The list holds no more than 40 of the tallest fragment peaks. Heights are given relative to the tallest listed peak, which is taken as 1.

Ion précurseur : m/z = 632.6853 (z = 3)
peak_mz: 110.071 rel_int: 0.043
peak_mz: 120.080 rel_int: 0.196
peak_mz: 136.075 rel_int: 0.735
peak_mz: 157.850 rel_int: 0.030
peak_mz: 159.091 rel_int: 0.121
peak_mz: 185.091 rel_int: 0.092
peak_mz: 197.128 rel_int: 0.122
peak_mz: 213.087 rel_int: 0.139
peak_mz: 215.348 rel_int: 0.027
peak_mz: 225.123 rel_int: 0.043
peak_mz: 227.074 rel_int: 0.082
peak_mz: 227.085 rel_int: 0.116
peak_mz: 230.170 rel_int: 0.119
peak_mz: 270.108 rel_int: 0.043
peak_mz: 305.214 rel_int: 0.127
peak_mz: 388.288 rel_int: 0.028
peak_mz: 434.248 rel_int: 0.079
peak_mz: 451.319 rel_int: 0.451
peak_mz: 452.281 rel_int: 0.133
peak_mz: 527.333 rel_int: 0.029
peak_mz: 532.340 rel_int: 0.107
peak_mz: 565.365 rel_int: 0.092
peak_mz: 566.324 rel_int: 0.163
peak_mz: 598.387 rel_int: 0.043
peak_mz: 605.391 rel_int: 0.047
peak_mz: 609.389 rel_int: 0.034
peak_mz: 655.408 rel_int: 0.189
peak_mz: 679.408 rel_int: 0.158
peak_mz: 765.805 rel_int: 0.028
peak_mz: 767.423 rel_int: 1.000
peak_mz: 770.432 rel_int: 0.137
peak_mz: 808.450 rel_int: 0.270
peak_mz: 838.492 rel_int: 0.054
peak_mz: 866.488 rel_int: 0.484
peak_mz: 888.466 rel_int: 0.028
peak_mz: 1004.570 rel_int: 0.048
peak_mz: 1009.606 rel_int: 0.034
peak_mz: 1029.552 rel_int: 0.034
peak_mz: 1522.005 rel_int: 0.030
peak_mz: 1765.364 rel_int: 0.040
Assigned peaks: 451.319 y1, 598.387 y2, 655.408 y3, 770.432 y4, 434.248 y5^2, 452.281 b1, 565.365 b2, 767.423 b4, 866.488 b5, 1029.552 b6, 838.492 a5, 185.091 int. PD-28, 213.087 int. PD, 270.108 int. PDG, 120.080 immonium F, 136.075 immonium Y, 305.214 whole tag
Proposed peptides:
1. (tmtpro)-FLSDVYPDGFK(tmtpro) | secure, 99%
Modifications: a TMTpro tag on the N-terminus and a TMTpro tag on K11 | Elemental formula: C78[13C]14H136N14[15N]4O24 | Monoisotopic mass: 1895.0326 Da | Cleavages seen: 9 of 10 | From protein: Propionyl-CoA carboxylase alpha chain, mitochondrial (Pcca, P14882) | Location: 512-522 | Species: Rattus norvegicus | Neutral mass: 1895.034 Da | Residues whose order the peaks leave open: S3-D4

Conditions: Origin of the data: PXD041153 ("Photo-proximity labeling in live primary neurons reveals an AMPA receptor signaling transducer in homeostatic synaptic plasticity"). The analysed material came from Rattus norvegicus. Sample conditions: material: primary neurons. Proteolysis: trypsin. Spectrometer: Orbitrap Exploris 480. Where isotope peaks gave a fragment's charge, it was converted to its singly charged m/z.